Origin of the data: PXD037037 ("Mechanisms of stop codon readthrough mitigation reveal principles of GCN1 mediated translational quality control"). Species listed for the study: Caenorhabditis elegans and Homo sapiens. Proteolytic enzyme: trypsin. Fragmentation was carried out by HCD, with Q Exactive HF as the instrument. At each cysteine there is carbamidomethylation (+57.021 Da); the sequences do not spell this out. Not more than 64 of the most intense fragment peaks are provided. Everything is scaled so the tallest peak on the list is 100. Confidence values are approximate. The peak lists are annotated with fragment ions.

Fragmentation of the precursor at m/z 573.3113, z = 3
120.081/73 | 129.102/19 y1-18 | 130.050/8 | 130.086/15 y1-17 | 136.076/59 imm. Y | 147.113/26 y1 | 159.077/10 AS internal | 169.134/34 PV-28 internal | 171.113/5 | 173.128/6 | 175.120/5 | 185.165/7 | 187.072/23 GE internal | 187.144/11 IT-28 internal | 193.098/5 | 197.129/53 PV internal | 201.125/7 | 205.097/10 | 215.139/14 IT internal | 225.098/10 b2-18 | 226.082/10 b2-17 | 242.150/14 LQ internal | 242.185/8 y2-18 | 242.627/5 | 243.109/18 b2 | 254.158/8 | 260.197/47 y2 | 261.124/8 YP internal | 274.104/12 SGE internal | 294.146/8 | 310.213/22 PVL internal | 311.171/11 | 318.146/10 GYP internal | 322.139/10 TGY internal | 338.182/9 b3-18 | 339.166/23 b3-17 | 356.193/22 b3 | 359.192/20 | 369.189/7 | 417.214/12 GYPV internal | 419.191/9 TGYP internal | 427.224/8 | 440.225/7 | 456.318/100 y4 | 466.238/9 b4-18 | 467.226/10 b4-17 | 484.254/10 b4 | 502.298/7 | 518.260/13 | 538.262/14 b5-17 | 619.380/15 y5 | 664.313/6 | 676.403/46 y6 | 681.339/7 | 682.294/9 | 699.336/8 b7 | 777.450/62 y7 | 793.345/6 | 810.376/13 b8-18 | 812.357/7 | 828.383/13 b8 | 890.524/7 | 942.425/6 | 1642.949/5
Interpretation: QNLQASGEITGYPVLK
Conf.: secure, 99%
Formula: C76H124N20O25 | Monoisotopic mass: 1716.9046 Da | Share of listed intensity explained: 75% | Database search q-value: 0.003 | Precursor neutral mass: 1716.912 Da